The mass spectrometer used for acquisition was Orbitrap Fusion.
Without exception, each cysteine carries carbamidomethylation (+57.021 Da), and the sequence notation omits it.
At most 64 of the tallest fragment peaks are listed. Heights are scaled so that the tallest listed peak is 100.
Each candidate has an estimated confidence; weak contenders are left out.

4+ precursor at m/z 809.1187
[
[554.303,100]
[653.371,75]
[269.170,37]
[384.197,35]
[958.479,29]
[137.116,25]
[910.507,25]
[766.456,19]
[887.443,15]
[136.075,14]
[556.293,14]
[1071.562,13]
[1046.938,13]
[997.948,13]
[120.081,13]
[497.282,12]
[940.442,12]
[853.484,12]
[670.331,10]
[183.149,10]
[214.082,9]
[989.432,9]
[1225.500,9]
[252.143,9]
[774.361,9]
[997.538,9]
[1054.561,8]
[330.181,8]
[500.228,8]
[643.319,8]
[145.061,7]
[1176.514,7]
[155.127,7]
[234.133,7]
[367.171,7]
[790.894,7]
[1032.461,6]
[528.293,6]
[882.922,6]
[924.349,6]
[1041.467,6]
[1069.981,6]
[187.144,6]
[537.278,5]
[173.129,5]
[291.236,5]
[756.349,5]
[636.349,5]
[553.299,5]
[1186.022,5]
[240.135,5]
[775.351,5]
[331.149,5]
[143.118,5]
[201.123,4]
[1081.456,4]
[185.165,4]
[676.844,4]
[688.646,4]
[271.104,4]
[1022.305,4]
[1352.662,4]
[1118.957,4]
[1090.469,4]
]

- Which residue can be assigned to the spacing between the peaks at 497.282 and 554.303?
  Between the peaks lies a gap of 57.021, matching glycine (G), for which the residue mass is 57.021.

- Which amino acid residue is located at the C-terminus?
  K, that is, lysine.

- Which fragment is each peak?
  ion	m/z
y1 +K(+8)	155.13
y2 +N	269.17
y3 +D	384.20
y4 +I	497.28
y5 +G	554.30
y6 +V	653.37
y7 +L	766.46
y8 +S	853.48
y9 +G	910.51
y10 +S	997.54
y11 +G	1054.56
b5	556.29
b6 +S	643.32
b7 +M	774.36
b8 +L	887.44
b9 +A	958.48
b10 +I	1071.56
b13 +SGH	1352.66
b13^2	676.84
b15^2 +LD	790.89
b18^2 +S(ph)DD	989.43
b19^2 +D	1046.94
b21^2 +SG	1118.96
y1-H2O	137.12
y2-NH3	252.14
y3-NH3	367.17
y4-H2O^2	240.14
y5-NH3	537.28
y6-NH3	636.35
b3-H2O	330.18
b7-H2O	756.35
b17-H3PO4^2	882.92
b19-H3PO4^2	997.95
b20-H3PO4^2	1041.47
b20-H2O^2	1081.46
b21-H3PO4^2	1069.98
b24-H2O^2	1225.50
a5	528.29
SG internal	145.06
SL-CO internal	173.13
SL internal	201.12
immonium F	120.08
b7 13C	775.35

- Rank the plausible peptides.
  FSLAHSMLAISGHLDS(ph)DDDSGSGSLVGIDNK(+8), probability 95%